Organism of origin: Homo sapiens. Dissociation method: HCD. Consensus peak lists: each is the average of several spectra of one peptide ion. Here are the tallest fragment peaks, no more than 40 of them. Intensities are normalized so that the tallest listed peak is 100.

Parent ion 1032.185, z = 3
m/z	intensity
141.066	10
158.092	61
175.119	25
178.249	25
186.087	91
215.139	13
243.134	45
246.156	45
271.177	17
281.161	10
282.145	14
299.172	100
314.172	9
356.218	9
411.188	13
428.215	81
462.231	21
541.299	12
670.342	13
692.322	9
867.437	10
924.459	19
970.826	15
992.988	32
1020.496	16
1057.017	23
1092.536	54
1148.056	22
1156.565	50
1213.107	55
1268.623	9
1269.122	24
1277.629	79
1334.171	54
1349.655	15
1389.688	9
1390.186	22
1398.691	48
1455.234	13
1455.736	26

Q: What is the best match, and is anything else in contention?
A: NALEIELQAQHNLRDSLENTLTESEAR [0.99]

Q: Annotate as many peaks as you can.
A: a2 at 158.092 | y1 at 175.119 | b2 at 186.087 | int. TL at 215.139 | int. LE at 243.134 | y2 at 246.156 | a3 at 271.177 | b3-H2O at 281.161 | b3-NH3 at 282.145 | b3 at 299.172 | int. ALE at 314.172 | int. LEI at 356.218 | b4-NH3 at 411.188 | b4 at 428.215 | y4 at 462.231 | b5 at 541.299 | b6 at 670.342 | y6 at 692.322 | y15²⁺ at 867.437 | y16²⁺ at 924.459 | y17²⁺ at 992.988 | y9 at 1020.496 | y18²⁺ at 1057.017 | y19²⁺ at 1092.536 | y20-NH3²⁺ at 1148.056 | y20²⁺ at 1156.565 | y21²⁺ at 1213.107 | y22-H2O²⁺ at 1268.623 | y22-NH3²⁺ at 1269.122 | y22²⁺ at 1277.629 | y23²⁺ at 1334.171 | y12 at 1349.655 | y24-H2O²⁺ at 1389.688 | y24-NH3²⁺ at 1390.186 | y24²⁺ at 1398.691 | y25²⁺ at 1455.234 | y25²⁺ isotope at 1455.736

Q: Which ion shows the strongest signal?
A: What appears at m/z 299.172 is b3, namely the first 3 residues (NAL), charge 1+.

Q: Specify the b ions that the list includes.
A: b2, b3, b4, b5 and b6.

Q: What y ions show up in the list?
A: y1, y2, y4, y6, y9, y12, y15, y16, y17, y18, y19, y20, y21, y22, y23, y24 and y25.